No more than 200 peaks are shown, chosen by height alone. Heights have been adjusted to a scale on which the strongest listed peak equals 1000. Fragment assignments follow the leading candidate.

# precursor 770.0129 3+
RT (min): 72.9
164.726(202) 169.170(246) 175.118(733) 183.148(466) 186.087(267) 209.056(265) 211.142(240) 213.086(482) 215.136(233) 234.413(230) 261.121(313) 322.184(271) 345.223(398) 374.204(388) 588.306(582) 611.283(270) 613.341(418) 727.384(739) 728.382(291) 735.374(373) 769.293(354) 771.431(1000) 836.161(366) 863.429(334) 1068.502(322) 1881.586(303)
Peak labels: 175.118: y1+ +R; 345.223: y3+ +AV; 588.306: y6+ +GAD; 735.374: y7+ +F; 863.429: y8+ +Q; 613.341: b6+; 727.384: b7+ +N; 1068.502: b10+ +PDE; 213.086: internal-PD; 728.382: b7+ M+1
Top hit: SRGNVVNPDEMMDQFGADAVR (highly likely, 90%)
Modified residues: none
Formula: C94H150N30O34S2
Error: -8.8 ppm
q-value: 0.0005
From protein: Leucine--tRNA ligase (leuS, A0A0K2GJ43)
Precursor neutral mass: 2307.017 Da

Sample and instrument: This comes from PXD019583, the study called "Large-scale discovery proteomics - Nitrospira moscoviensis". The sample comes from Nitrospira moscoviensis. Conditions of this sample: run type: fraction series; strain: M-1; genome: NZ_CP011801.1; material: cells; medium: NOB mineral salts medium with nitrite; setting: membrane bioreactor, steady state; extract: soluble protein fraction, high pH reversed-phase fractionated; fraction: high pH fraction 4. Digested with trypsin. The instrument was Q Exactive.